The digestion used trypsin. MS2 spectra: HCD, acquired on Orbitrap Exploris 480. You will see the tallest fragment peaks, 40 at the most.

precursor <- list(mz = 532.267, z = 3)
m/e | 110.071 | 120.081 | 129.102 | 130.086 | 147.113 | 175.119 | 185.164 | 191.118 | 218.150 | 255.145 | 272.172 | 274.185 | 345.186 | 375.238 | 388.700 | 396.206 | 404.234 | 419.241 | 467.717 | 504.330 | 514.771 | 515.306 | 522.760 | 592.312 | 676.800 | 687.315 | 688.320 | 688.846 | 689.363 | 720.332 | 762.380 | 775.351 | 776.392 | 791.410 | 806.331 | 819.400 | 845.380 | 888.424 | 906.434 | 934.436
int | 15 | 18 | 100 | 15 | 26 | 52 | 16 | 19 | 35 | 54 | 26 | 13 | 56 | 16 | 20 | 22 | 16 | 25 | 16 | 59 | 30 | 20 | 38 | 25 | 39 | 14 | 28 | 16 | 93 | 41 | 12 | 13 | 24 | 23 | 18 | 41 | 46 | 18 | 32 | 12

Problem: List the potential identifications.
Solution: AFERESVSPGEKMK (prob. 0.99)

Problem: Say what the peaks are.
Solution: 120.081 immonium F | 129.102 y1-H2O | 130.086 y1-NH3 | 147.113 y1 | 191.118 a2 | 345.186 y6^2+ | 388.700 y7^2+ | 592.312 y5 | 688.846 y12^2+ | 689.363 y6 | 720.332 b6 | 762.380 y13^2+ | 776.392 y7 | 791.410 a7 | 819.400 b7 | 888.424 b8-H2O | 906.434 b8

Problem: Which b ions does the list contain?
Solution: b6, b7 and b8.